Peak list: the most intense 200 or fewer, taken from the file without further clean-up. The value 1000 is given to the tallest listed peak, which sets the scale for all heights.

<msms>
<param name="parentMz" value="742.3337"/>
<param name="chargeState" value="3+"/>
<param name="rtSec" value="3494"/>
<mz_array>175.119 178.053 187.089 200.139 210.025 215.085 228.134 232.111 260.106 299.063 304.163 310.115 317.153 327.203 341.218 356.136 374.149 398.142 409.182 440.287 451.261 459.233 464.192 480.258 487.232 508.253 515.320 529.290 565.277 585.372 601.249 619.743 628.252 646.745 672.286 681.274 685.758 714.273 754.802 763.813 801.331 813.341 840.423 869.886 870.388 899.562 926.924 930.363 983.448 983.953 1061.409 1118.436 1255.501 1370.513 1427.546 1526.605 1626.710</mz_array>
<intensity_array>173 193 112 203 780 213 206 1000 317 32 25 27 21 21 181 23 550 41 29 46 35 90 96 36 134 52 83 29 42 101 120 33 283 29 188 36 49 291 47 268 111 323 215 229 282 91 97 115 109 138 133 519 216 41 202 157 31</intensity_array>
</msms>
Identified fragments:
y1+ +R: 175.119
y2+ +E: 304.163
y3+ +C(cam): 464.192
y4+ +H: 601.249
y5+ +A: 672.286
y6+ +E: 801.331
y7+ +E: 930.363
y8+ +M: 1061.409
y9+ +G: 1118.436
y10+ +H: 1255.501
y10++: 628.252
y11+ +D: 1370.513
y11++: 685.758
y12+ +G: 1427.546
y12++: 714.273
y13+ +V: 1526.605
y13++: 763.813
y14++ +V: 813.341
y15++ +I: 869.886
y17++ +NI: 983.448
b2+ +C(cam)V: 260.106
b3+ +N: 374.149
b4+ +I: 487.232
y10-NH3++: 619.743
y13-H2O++: 754.802
b3-H2O+: 356.136
a2+: 232.111
int NI-CO: 200.139
int NI: 228.134
int GDH: 310.115
int VNI: 327.203
int NII: 341.218
int VGDH: 409.182
int VNII: 440.287
y15++ isotope: 870.388
y17++ isotope: 983.953
Call: C(cam)VNIIVVGDHGMEEAHC(cam)ER
ID confidence: firm, 99%
Precursor mass error: -1.4 ppm
Bond coverage: 17 of 18
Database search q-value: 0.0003
Protein: Ectonucleotide pyrophosphatase/phosphodiesterase family member 2 (enpp2l, A0ABM3E2E4)
Organism: Salmo salar

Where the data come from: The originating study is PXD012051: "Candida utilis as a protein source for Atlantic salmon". Sample species: Salmo salar. Experimental condition: material: blood plasma. Cleaved with trypsin. Mass spectrometer: Q Exactive.